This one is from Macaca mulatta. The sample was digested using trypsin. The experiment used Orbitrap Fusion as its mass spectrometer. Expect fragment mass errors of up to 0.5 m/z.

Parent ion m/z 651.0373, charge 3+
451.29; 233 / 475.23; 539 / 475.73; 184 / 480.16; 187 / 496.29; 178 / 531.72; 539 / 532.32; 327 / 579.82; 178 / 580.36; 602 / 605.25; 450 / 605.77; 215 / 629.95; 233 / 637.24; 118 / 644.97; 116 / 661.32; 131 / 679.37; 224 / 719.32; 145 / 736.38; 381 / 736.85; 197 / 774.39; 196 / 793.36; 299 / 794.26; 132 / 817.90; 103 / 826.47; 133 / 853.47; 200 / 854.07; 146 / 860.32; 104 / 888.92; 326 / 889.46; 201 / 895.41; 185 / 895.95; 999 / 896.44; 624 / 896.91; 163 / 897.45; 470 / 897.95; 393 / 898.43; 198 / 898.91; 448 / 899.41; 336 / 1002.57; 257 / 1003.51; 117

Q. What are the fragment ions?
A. 480.16: y4; 793.36: y7; 475.23: y8++; 661.32: b4; 774.39: b5; 1002.57: b7; 579.82: b8++; 736.38: b11++; 817.90: b12++; 853.47: b13++; 888.92: b14++; 794.26: y7 13C; 1003.51: b7 13C

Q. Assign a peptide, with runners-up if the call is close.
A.
  [+304.2071]-TALALLDRPSEYAAR: confident, 99%

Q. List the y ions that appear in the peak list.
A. y4, y7 and y8.